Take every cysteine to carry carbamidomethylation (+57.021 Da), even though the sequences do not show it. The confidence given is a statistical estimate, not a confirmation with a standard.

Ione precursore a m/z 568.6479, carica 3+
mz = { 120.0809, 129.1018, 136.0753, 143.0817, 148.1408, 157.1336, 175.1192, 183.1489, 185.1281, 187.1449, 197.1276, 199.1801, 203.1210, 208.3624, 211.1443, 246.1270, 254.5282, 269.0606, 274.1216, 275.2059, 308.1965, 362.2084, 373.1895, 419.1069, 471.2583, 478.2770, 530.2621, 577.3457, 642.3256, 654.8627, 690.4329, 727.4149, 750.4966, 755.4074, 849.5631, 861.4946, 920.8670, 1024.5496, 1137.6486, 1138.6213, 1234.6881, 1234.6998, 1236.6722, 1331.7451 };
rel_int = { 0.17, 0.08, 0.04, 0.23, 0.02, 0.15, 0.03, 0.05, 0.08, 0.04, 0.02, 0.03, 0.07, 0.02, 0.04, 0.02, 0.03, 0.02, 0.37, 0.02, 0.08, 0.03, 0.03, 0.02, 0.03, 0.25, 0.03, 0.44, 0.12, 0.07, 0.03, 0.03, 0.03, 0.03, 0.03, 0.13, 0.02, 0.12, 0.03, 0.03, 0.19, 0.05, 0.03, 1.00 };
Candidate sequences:
1. (+43.01)-VMVPPLYGNIVGFVR (high, 90%)
Calculated monoisotopic mass: 1702.9229 Da
Error: -0.6 ppm
Bonds covered: 11 of 14
Protein's organism: Nematostella vectensis
Measured neutral mass: 1702.922 Da
Stretches of unproven order: G8-N9, G12-V14
Peak labels:
- 175.1192: y1+
- 478.2770: y4+
- 577.3457: y5+
- 690.4329: y6+
- 861.4946: y8+
- 1024.5496: y9+
- 1137.6486: y10+
- 1234.6998: y11+
- 1331.7451: y12+
- 143.0817: b1+
- 274.1216: b2+
- 373.1895: b3+
- 246.1270: a2+
- 183.1489: internal PL-CO
- 197.1276: internal VP
- 211.1443: internal PL
- 308.1965: internal PPL
- 471.2583: internal PPLY
- 642.3256: internal PPLYGN
- 120.0809: F immonium
- 136.0753: Y immonium

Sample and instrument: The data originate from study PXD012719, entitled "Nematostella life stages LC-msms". Sample source (organism): Nematostella vectensis. The proteins underwent trypsin digestion. The mass spectrometer was Q Exactive. Processing: isotope clusters collapsed and converted to charge 1; other peaks left as measured.